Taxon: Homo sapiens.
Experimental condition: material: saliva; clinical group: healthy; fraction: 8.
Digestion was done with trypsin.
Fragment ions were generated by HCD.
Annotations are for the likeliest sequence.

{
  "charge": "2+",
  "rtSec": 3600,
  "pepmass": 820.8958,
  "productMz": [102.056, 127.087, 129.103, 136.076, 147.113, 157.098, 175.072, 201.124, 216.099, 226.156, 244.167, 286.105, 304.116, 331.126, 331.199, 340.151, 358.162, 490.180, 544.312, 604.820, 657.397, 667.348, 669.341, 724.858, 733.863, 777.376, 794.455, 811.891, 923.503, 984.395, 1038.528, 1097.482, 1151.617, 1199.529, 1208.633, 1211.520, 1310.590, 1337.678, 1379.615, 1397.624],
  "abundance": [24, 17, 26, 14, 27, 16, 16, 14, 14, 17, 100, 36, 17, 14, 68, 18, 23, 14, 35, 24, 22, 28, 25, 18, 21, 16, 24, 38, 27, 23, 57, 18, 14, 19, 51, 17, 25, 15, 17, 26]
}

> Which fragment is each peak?
147.113 = y_1 +K, 244.167 = y_2 +P, 331.199 = y_3 +S, 544.312 = y_5 +NV, 657.397 = y_6 +I, 794.455 = y_7 +H, 923.503 = y_8 +E, 1038.528 = y_9 +D, 1151.617 = y_10 +L, 1208.633 = y_11 +G, 604.820 = y_11++, 1337.678 = y_12 +Q[Deamidated], 669.341 = y_12++, 733.863 = y_13++ +E, 777.376 = y_14++ +S, 175.072 = b_2 +SS, 304.116 = b_3 +E, 490.180 = b_5 +Q[Deamidated]G, 984.395 = b_9, 1097.482 = b_10 +I, 1211.520 = b_11 +N, 1310.590 = b_12 +V, 1397.624 = b_13 +S, 129.103 = y_1-H2O, 226.156 = y_2-H2O, 724.858 = y_13-H2O++, 286.105 = b_3-H2O, 1379.615 = b_13-H2O, 811.891 = p-H2O++, 340.151 = internal-LDE-H2O, 358.162 = internal-LDE, 102.056 = imm E

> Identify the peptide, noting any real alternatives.
SSEQ[Deamidated]GLDEHINVSPK
Confidence: very strong, 99%